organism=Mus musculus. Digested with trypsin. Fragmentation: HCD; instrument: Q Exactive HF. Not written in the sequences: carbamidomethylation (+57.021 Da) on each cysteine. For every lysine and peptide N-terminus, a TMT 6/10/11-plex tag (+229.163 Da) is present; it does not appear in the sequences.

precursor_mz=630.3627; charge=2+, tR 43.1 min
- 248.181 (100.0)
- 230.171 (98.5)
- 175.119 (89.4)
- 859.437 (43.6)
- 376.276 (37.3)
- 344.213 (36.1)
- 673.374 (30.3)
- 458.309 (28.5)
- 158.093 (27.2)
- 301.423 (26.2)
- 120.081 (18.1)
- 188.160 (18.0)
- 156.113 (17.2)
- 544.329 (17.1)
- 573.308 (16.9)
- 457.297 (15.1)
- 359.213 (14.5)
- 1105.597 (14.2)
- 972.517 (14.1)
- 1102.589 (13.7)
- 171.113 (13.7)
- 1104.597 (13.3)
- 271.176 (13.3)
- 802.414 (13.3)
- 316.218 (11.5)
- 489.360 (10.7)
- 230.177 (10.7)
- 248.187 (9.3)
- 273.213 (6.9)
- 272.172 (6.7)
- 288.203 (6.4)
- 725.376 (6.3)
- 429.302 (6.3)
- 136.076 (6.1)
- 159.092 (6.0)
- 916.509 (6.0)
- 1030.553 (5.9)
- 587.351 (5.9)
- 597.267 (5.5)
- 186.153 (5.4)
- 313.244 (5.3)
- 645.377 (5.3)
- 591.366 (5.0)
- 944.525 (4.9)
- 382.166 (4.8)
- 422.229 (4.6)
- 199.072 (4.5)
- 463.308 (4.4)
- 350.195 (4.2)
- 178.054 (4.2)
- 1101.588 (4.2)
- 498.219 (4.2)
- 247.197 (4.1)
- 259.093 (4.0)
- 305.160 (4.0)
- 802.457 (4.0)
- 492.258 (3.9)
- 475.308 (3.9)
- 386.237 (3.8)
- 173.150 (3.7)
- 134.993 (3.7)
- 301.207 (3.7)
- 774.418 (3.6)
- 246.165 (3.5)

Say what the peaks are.
175.12 y1, 288.20 y2, 458.31 y4, 587.35 y5, 916.51 y8, 344.21 b1, 457.30 b2, 544.33 b3, 673.37 b4, 802.41 b5, 859.44 b6, 972.52 b7, 158.09 y1-NH3, 271.18 y2-NH3, 316.22 a1, 429.30 a2, 645.38 a4, 774.42 a5, 944.53 a7, 230.17 intact tag

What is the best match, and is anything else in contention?
- NLSEEGLLR (99%)

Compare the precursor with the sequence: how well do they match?
We calculate m/z 630.3615, so the error is +1.9 ppm.

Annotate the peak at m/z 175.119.
For m/z 175.119, the assignment is y1: the last residue (R), charge 1+.

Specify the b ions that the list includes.
b1, b2, b3, b4, b5, b6 and b7.

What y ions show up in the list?
y1, y2, y4, y5 and y8.